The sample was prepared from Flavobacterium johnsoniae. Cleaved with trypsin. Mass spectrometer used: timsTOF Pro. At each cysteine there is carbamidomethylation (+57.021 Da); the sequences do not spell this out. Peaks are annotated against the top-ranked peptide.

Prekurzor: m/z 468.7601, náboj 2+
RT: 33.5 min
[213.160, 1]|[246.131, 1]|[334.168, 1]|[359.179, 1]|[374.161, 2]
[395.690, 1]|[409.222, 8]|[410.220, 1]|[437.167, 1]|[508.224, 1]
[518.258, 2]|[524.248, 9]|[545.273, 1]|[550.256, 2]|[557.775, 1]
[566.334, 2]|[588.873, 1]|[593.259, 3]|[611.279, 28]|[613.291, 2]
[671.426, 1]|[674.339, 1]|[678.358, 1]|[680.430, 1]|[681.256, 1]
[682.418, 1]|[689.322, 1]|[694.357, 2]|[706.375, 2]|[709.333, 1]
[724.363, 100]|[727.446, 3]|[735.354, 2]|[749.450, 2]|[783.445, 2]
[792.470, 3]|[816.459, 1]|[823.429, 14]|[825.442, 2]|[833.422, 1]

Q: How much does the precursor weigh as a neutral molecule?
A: 935.506 Da, the result of (m/z minus 1.00728) times 2.

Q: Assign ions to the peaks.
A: 213.160: b2 | 409.222: y3 | 437.167: SDFS internal | 524.248: y4 | 611.279: y5 | 724.363: y6 | 823.429: y7

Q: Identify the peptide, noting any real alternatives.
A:
1. LVLSDFSR [0.99]

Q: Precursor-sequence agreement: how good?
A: Theoretical m/z 468.7611; mass error -2.1 ppm.

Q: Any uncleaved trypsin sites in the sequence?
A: No missed sites.

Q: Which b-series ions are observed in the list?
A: b2.